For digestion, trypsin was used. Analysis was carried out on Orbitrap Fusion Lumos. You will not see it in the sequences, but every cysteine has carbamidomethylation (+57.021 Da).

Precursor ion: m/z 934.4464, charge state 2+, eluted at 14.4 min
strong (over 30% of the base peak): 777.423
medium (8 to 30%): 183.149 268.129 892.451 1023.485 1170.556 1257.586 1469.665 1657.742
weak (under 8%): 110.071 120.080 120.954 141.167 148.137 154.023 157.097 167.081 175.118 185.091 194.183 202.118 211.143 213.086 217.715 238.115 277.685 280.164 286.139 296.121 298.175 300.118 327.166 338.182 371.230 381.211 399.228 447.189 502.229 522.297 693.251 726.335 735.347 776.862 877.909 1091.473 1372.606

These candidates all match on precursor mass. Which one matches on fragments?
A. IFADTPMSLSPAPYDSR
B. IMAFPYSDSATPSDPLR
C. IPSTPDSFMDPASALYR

Option C. How many b and y ions match? 2 for A, 3 for B and 17 for C.

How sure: near certain, 99%
Peak identities:
175.118	y1
338.182	y2
522.297	y4
777.423	y7
892.451	y8
1023.485	y9
1170.556	y10
1257.586	y11
1372.606	y12
1469.665	y13
735.347	y13^2+
1657.742	y15
877.909	y16^2+
211.143	b2
298.175	b3
399.228	b4
1091.473	b10
726.335	y13-H2O^2+
776.862	y14-H2O^2+
280.164	b3-H2O
381.211	b4-H2O
183.149	a2
371.230	a4
157.097	internal PS-CO
167.081	internal PS-H2O
185.091	internal PS
213.086	internal PD
268.129	internal PST-H2O
286.139	internal PST
300.118	internal PDS
327.166	internal PASA
447.189	internal PDSF
693.251	internal PDSFMD
120.080	Imm-F